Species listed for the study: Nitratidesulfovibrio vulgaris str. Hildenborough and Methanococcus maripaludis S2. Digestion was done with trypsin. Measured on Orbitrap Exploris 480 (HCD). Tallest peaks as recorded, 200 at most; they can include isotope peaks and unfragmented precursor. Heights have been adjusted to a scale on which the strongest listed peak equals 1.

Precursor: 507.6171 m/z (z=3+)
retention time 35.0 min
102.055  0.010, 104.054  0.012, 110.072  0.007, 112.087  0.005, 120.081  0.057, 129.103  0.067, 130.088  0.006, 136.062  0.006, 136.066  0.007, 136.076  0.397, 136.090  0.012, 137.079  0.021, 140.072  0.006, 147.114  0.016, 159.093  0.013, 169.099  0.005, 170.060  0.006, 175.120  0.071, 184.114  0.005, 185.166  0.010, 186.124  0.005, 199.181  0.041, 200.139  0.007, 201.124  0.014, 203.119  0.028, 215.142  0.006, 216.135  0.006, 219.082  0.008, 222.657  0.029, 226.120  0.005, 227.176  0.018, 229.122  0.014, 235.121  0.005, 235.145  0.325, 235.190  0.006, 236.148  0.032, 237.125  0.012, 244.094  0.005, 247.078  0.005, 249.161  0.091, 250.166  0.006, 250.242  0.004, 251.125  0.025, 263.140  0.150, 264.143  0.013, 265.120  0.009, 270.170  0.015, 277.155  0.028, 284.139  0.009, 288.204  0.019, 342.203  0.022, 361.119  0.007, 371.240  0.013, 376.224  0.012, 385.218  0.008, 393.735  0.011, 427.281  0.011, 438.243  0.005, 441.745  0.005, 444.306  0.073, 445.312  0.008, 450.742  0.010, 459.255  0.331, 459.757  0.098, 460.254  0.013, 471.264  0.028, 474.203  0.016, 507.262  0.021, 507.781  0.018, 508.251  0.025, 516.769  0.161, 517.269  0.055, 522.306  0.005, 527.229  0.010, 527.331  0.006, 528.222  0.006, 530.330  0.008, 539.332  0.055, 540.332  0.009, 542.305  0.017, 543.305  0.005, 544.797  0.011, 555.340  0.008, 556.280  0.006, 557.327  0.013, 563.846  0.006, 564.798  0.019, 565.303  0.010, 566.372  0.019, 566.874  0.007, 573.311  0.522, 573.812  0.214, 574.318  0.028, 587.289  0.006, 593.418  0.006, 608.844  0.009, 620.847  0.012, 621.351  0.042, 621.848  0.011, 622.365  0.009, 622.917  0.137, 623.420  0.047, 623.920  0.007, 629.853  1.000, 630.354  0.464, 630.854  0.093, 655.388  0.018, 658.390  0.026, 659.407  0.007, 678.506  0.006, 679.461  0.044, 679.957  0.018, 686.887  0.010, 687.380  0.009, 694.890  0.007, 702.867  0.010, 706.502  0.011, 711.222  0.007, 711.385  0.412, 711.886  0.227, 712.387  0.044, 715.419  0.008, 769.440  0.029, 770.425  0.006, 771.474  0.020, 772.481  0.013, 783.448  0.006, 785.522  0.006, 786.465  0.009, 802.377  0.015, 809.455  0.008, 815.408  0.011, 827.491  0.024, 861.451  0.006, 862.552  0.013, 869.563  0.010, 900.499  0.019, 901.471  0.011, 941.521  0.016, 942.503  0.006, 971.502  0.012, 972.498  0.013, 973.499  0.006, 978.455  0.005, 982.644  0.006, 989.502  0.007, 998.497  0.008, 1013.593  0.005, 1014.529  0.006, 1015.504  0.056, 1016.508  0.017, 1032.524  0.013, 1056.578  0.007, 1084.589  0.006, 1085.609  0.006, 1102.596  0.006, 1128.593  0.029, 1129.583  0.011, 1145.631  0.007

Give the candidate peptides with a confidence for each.
VYILDMNLDRLR (confidence 0.99)

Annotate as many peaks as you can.
175.12 is y1; 288.20 is y2; 444.31 is y3; 222.66 is y3^2; 786.47 is y6; 393.74 is y6^2; 459.26 is y7^2; 1032.52 is y8; 516.77 is y8^2; 573.31 is y9^2; 629.85 is y10^2; 711.39 is y11^2; 263.14 is b2; 376.22 is b3; 427.28 is y3-NH3; 542.31 is y4-NH3; 655.39 is y5-NH3; 769.44 is y6-NH3; 385.22 is y6-NH3^2; 450.74 is y7-NH3^2; 1015.50 is y8-NH3; 1128.59 is y9-NH3; 564.80 is y9-NH3^2; 620.85 is y10-H2O^2; 702.87 is y11-NH3^2; 235.15 is a2; 199.18 is IL-CO internal; 219.08 is DM-CO internal; 227.18 is IL internal; 247.08 is DM internal; 342.20 is ILD internal; 361.12 is DMN internal; 474.20 is LDMN internal; 104.05 is immonium M; 112.09 is immonium R-NH3; 136.08 is immonium Y; 137.08 is immonium Y+i; 236.15 is a2+i; 264.14 is b2+i; 445.31 is y3+i; 459.76 is y7^2+i; 460.25 is y7^2+2i; 517.27 is y8^2+i; 543.31 is y4-NH3+i; 565.30 is y9-NH3^2+i; 573.81 is y9^2+i; 574.32 is y9^2+2i; 630.35 is y10^2+i; 630.85 is y10^2+2i; 711.89 is y11^2+i; 712.39 is y11^2+2i; 1016.51 is y8-NH3+i
Likely interfering peptide: YLLLRPLLPAPVR/3 at m/z 507.66, with 277.16 is b2; 371.24 is y3; 539.33 is y5; 862.55 is y8; 869.56 is b7; 982.64 is b8